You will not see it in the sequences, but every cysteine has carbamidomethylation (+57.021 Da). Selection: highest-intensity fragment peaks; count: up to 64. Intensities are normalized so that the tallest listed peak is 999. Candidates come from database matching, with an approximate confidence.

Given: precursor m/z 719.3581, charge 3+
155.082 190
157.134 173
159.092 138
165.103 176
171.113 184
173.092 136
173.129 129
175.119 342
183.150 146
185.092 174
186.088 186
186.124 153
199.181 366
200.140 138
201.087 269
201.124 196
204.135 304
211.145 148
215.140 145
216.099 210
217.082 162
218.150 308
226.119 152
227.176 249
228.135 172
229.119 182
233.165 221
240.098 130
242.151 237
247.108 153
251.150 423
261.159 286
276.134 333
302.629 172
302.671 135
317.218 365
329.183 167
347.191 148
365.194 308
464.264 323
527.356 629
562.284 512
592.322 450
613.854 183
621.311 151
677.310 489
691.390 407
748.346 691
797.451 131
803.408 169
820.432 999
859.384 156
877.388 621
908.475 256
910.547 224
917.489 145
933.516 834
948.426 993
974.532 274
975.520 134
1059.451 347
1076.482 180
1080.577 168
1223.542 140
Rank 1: LHNVQVELFQAEADSQEAK (99%)
Chemical formula: C93H146N26O33; Calculated mass: 2155.0546 Da; Backbone bonds with an ion: 15 of 18; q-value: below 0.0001; Protein: Protein hook 3 (EmuJ_001149400, A0A068YGK0); Precursor neutral mass: 2155.052 Da
Ion assignments:
155.082 190 n/a
157.134 173 n/a
159.092 138 n/a
165.103 176 n/a
171.113 184 n/a
173.092 136 int(AE-CO)
173.129 129 n/a
175.119 342 n/a
183.150 146 n/a
185.092 174 n/a
186.088 186 n/a
186.124 153 n/a
199.181 366 n/a
200.140 138 y2-H2O
201.087 269 int(AE)
201.124 196 y2-NH3
204.135 304 n/a
211.145 148 n/a
215.140 145 n/a
216.099 210 int(SQ)
217.082 162 n/a
218.150 308 y2
226.119 152 n/a
227.176 249 n/a
228.135 172 int(VQ)
229.119 182 int(VE)
233.165 221 int(LF-CO)
240.098 130 n/a
242.151 237 n/a
247.108 153 n/a
251.150 423 b2
261.159 286 int(LF)
276.134 333 int(FQ)
302.629 172 n/a
302.671 135 n/a
317.218 365 n/a
329.183 167 y3-H2O
347.191 148 y3
365.194 308 b3
464.264 323 b4
527.356 629 n/a
562.284 512 y5
592.322 450 b5
613.854 183 n/a
621.311 151 n/a
677.310 489 y6
691.390 407 b6
748.346 691 y7
797.451 131 n/a
803.408 169 b7-NH3
820.432 999 b7
859.384 156 y8-H2O
877.388 621 y8
908.475 256 n/a
910.547 224 n/a
917.489 145 n/a
933.516 834 b8
948.426 993 y9
974.532 274 n/a
975.520 134 n/a
1059.451 347 y10-NH3
1076.482 180 y10
1080.577 168 b9
1223.542 140 y11

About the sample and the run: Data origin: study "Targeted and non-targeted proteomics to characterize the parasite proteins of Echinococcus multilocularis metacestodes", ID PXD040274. Source species: Echinococcus multilocularis. The sample: material: metacestode vesicle tissue; method: nanoLC C18, Q Exactive, data-dependent label-free. The proteins were cleaved with trypsin. Method used for fragmentation: HCD.